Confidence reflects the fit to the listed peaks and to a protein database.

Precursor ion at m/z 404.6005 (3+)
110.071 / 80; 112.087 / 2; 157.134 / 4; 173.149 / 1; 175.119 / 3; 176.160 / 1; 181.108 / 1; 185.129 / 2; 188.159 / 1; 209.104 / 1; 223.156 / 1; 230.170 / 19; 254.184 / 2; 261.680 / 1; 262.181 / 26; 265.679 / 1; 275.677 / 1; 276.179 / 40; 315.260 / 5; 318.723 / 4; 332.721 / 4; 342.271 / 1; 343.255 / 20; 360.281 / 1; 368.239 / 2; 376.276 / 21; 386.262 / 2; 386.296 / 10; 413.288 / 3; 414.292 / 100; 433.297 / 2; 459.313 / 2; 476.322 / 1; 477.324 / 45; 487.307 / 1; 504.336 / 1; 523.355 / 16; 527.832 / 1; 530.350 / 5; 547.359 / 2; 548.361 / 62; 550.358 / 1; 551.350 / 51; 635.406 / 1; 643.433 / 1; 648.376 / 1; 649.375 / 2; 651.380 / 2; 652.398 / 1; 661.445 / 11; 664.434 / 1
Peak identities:
ion	m/z
y1 +K[TMT6plex]	376.28
y2 +T	477.32
y3 +A	548.36
y4 +L	661.45
b1 +[TMT6plex]-L	343.26
b2 +A	414.29
b3 +H	551.35
b3++	276.18
b4 +L	664.43
b4++	332.72
b5++ +A	368.24
y2-H2O	459.31
y3-H2O	530.35
y3-H2O++	265.68
y4-H2O	643.43
a1	315.26
a2	386.30
a3	523.36
internal LA-CO	157.13
internal AH-CO	181.11
internal LA	185.13
internal AH	209.10
immonium H	110.07
whole tag	230.17
Sequences that fit:
  [TMT6plex]-LAHLATK[TMT6plex] (prob. 99%)
Formula: C50[13C]8H100N12[15N]2O13 | Theoretical neutral mass: 1210.7803 Da | Intensity explained: 88% | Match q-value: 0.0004 | Observed mass: 1210.780 Da

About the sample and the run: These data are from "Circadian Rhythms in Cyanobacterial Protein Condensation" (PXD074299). Biological source: Synechococcus elongatus PCC 7942 = FACHB-805. Experimental condition: strain: PCC 7942; time: dusk; extract: soluble supernatant fraction. Protein cleavage by trypsin. Peptides were fragmented with HCD and the spectra were recorded on Orbitrap Fusion Lumos.